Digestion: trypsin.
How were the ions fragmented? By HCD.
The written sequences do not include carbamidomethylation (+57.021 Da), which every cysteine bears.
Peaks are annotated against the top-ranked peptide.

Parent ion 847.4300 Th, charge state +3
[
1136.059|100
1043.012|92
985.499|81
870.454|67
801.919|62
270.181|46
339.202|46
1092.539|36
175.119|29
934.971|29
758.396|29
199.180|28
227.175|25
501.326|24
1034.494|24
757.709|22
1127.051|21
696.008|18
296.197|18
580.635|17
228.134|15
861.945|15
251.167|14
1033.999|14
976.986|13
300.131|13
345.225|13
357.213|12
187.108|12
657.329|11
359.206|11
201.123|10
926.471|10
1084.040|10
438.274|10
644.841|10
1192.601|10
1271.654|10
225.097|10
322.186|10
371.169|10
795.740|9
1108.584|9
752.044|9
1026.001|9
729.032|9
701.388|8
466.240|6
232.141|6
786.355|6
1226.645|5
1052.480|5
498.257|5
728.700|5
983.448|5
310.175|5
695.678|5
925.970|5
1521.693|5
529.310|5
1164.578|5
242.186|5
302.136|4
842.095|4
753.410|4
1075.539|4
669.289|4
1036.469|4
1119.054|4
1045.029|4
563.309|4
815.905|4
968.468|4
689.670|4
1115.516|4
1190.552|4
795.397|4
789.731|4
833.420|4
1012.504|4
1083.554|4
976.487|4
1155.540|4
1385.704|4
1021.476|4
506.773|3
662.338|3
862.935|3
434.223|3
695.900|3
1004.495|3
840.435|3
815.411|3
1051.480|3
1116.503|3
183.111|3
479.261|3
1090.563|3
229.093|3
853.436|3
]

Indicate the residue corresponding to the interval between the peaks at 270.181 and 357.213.
The peaks are 87.032 apart, matching serine (S) with residue mass 87.032.

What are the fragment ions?
- y1 +R, 175.119
- y2 +G, 232.141
- y3 +I, 345.225
- y4 +R, 501.326
- y4++, 251.167
- y9++, 506.773
- y10++ +L, 563.309
- y11++ +Y, 644.841
- y12++ +I, 701.388
- y14++ +SN, 801.919
- y15++ +H, 870.454
- y16++ +E, 934.971
- y17++ +T, 985.499
- y18++ +D, 1043.012
- y19++ +V, 1092.539
- y19+++, 728.700
- y20++ +S, 1136.059
- y20+++, 757.709
- y21++ +I, 1192.601
- b2 +(+43.01)-LI, 270.181
- b3 +S, 357.213
- y8-NH3++, 434.223
- y9-NH3++, 498.257
- y10-NH3, 1108.584
- y11-NH3, 1271.654
- y15-NH3++, 861.945
- y16-H2O++, 925.970
- y17-H2O++, 976.487
- y17-NH3++, 976.986
- y18-H2O++, 1033.999
- y18-NH3++, 1034.494
- y19-NH3++, 1084.040
- y20-H2O++, 1127.051
- b3-H2O, 339.202
- b4-H2O, 438.274
- a2, 242.186
- int(IS-H2O), 183.111
- int(SV), 187.108
- int(IS), 201.123
- int(HS), 225.097
- int(NI), 228.134
- int(QNG), 300.131
- int(SVD), 302.136
- y19+++ isotope, 729.032
- y16-H2O++ isotope, 926.471

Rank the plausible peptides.
(+43.01)-LISVDTEHSNIYLQNGPDRIGR [very strong, 99%]